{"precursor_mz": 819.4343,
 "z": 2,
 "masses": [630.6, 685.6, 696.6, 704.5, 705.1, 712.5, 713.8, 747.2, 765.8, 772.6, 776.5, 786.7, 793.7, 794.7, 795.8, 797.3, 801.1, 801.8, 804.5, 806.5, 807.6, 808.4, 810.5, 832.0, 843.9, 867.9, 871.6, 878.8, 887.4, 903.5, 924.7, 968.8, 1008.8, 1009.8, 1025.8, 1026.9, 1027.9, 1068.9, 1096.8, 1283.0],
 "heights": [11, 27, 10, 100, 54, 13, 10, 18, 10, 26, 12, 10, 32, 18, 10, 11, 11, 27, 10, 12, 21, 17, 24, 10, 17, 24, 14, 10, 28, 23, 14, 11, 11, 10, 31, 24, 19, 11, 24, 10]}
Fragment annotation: 630.6 (y5), 793.7 (y6), 924.7 (y7), 1025.8 (y8), 1096.8 (y9), 1008.8 (b9), 794.7 (y6 isotope), 1026.9 (y8 isotope)
Likeliest peptide: IDVTLATMYNIVER (prob. 90%)
PTMs: none
Chemical formula: C72H120N18O23S
Calculated monoisotopic mass: 1636.8494 Da
Precursor error: +2.8 ppm
Share of listed intensity explained: 21%
Cleavages seen: 5 of 13
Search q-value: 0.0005
Neutral mass: 1636.854 Da
Residues whose order the peaks leave open: I1-L5, N10-R14

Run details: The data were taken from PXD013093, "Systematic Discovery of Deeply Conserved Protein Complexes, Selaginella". organism=Selaginella moellendorffii. Sample conditions: run type: fraction series; material: green tissue; extract: native protein extract, size exclusion chromatography; fraction: SEC fraction 20. Digestion enzyme: trypsin. Data acquired on Orbitrap Fusion Lumos. Expect fragment mass errors of up to 0.5 m/z.